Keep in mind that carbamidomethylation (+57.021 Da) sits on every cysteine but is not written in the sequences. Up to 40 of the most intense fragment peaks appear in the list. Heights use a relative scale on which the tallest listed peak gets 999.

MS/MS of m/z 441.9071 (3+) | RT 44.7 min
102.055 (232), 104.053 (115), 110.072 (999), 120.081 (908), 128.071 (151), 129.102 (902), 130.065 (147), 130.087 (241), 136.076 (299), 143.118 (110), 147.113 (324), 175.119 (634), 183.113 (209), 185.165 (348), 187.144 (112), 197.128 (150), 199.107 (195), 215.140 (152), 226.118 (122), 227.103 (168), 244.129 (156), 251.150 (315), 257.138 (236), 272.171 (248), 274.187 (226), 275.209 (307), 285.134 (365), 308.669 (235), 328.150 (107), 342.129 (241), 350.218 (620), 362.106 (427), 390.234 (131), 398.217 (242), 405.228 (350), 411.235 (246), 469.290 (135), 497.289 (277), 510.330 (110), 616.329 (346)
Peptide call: VLHFPNPEDKK, probability 99%
PTMs: none | Precursor mass error: +0.9 ppm | Intensity explained: 67% | Bonds covered: 6 of 10 | Protein: Rab3 GTPase-activating protein catalytic subunit (RAB3GAP1, Q15042) | Protein positions: 818-828 | Organism: Homo sapiens | Stretches of unproven order: V1-H3, P5-N6, P7-E8
Annotated peaks:
110.072: imm. H
120.081: imm. F
129.102: y1-18
350.218: b3
285.134: internal HF
185.165: a2
616.329: y5
147.113: y1
251.150: internal LH
275.209: y2
497.289: b4
398.217: internal LHF
130.087: y1-17
342.129: internal PED
257.138: internal HF-28
308.669: y5^2+
102.055: imm. E
199.107: internal PE-28
227.103: internal PE
244.129: internal DK
469.290: a4
390.234: y3

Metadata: The specimen is from Homo sapiens. Recorded for this sample: material: colon tissue; method: LC-MS/MS, Q Exactive HF. Proteins were proteolysed with trypsin. Note that fragmentation was by HCD.